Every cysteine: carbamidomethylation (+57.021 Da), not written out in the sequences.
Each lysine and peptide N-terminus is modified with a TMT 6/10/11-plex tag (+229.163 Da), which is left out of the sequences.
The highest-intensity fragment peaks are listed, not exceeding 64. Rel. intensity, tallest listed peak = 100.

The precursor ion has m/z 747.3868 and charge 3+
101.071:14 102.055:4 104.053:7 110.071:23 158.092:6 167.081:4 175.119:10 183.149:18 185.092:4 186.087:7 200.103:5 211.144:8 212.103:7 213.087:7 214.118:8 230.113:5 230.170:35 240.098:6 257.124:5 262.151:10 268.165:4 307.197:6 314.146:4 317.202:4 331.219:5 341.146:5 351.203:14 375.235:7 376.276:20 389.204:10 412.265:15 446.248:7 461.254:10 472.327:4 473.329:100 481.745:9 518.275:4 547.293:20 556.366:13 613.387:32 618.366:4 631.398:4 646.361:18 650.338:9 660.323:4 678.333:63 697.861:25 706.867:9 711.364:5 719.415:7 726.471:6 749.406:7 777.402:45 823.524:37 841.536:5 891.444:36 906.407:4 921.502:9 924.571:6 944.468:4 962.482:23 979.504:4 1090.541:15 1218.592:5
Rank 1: SETMVNAQQTPLGT(ph)PK [99%]
Modifications: phosphorylation on T14; Chemical formula: C87[13C]8H161N22[15N]2O33PS; Monoisotopic mass: 2239.1325 Da; Mass error: +2.7 ppm; Share of listed intensity explained: 76%; Cleavages seen: 13 of 15; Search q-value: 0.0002; Species: Rattus norvegicus; Order taken from the database: P11-L12, G13-T14
Peak assignments: 101.071 (Imm-Q), 102.055 (Imm-E), 104.053 (Imm-M), 158.092 (NA-CO internal), 183.149 (PL-CO internal), 186.087 (NA internal), 200.103 (AQ internal), 211.144 (PL internal), 212.103 (QT-H2O internal), 214.118 (VN internal), 230.113 (QT internal), 230.170 (tag ion), 257.124 (QQ internal), 268.165 (PLG internal), 307.197 (y4-H3PO4(2+)), 314.146 (NAQ internal), 317.202 (b1), 376.276 (y1), 412.265 (y6-H3PO4(2+)), 446.248 (b2), 461.254 (y6(2+)), 473.329 (y2), 547.293 (b3), 556.366 (y3-H3PO4), 613.387 (y4-H3PO4), 650.338 (a4), 660.323 (b4-H2O), 678.333 (b4), 711.364 (y4), 726.471 (y5-H3PO4), 749.406 (a5), 777.402 (b5), 823.524 (y6-H3PO4), 891.444 (b6), 921.502 (y6), 924.571 (y7-H3PO4), 944.468 (b7-H2O), 962.482 (b7), 1090.541 (b8), 1218.592 (b9)

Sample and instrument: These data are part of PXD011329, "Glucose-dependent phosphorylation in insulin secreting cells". The sample was prepared from Rattus norvegicus. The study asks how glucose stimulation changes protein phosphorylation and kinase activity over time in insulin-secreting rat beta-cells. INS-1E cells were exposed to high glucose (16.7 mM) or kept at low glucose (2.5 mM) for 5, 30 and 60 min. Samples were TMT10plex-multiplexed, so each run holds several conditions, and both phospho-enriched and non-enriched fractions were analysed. Sample conditions: strain: INS-1E; material: cell lysate; medium: Krebs-Ringer bicarbonate HEPES buffer; extract: TiO2 phosphopeptide-enriched; multiplexed conditions: high glucose 16.7 mM and low glucose 2.5 mM at 5, 30 and 60 min. Proteins were proteolysed with trypsin. Data acquired on LTQ Orbitrap Elite.